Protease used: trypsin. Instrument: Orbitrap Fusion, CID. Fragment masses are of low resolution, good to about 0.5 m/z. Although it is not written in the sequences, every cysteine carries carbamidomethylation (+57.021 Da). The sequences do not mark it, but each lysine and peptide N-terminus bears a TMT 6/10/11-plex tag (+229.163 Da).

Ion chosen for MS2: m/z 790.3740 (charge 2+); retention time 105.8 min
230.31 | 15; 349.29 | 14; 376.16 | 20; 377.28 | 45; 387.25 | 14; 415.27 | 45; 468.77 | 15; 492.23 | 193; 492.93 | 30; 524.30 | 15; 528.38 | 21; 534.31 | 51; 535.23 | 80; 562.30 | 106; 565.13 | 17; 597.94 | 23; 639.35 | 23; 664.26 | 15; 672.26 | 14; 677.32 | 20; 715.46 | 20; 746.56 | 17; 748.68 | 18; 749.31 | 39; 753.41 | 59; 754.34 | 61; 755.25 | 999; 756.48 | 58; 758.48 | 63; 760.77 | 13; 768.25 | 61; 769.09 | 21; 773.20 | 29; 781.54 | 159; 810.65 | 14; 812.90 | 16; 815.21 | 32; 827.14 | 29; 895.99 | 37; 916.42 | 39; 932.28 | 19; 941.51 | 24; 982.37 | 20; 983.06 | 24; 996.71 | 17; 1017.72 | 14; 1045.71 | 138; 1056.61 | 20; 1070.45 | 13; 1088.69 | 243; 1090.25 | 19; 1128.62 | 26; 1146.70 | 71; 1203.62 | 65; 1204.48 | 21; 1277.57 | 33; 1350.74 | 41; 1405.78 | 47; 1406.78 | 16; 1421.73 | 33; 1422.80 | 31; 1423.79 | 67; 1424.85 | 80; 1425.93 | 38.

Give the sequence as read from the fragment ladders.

The precursor is at m/z 790.3740, its charge is 2+, and its neutral mass is 1578.733 Da.

y ions: C-terminus first, starting mass water plus a proton (19.018):
y? 535.23: +516.21 = a stretch that the mass alone does not identify
y? 941.51: +406.28 = a stretch that the mass alone does not identify
y? 1088.69: +147.18 = F
y? 1203.62: +114.93 = D
How far from the last y ion to MH+? 376.12 = F with the terminal +229.16

b ladder from the N-terminus, baseline proton = 1.007:
b1 377.28: +376.27 = F with the terminal +229.16
b2 492.23: +114.95 = D
b3 639.35: +147.12 = F
b4 753.41: +114.06 = N
b5 916.42: +163.01 = Y
b6 1045.71: +129.29 = E
b7 1146.70: +100.99 = T
b8 1277.57: +130.87 = M
b9 1405.78: +128.21 = Q
From the final b ion to the full peptide (MH+, water subtracted): 155.95 = R

Peptide: FDFNYETMQR | calculated mass: 1578.734 Da.

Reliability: firm
Ion assignments: 377.28 is b_1 | 492.23 is b_2 | 535.23 is y_4 | 639.35 is b_3 | 753.41 is b_4 | 781.54 is parent-H2O²⁺ | 916.42 is b_5 | 941.51 is y_7 | 1045.71 is b_6 | 1088.69 is y_8 | 1128.62 is b_7-H2O | 1146.70 is b_7 | 1203.62 is y_9 | 1204.48 is y_9 M+1 | 1277.57 is b_8 | 1405.78 is b_9 | 1406.78 is b_9 M+1